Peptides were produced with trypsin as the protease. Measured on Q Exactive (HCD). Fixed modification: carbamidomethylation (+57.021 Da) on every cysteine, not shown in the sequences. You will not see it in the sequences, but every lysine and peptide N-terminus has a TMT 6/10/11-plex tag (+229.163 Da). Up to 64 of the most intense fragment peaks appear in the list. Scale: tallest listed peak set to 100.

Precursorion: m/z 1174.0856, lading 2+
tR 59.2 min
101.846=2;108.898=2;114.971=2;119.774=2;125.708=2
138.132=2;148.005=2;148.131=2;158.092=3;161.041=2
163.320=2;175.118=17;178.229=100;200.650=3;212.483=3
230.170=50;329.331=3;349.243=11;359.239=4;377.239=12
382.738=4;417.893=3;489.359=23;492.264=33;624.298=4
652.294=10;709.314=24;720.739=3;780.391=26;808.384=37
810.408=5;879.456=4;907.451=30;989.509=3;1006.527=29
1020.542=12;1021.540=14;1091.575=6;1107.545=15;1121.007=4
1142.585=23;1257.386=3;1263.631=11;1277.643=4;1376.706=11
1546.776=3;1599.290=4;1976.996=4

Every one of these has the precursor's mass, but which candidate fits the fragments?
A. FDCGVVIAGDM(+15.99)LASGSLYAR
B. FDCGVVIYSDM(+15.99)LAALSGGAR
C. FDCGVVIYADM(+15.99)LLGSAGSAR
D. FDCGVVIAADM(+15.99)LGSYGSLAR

D.

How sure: near certain
Annotation:
mz,ion
230.170,whole tag
808.384,b5+
492.264,b2+
907.451,b6+
1006.527,y10-CH4SO+
780.391,a5+
709.314,b4+
175.118,y1+
1021.540,b7+ 13C
377.239,b1+
1020.542,b7+
1263.631,y13-CH4SO+
1376.706,y14-CH4SO+
349.243,a1+
652.294,b3+
1091.575,b8+
810.408,y8+
879.456,a6+
1277.643,b10+
624.298,a3+
359.239,y3+
158.092,y1-NH3+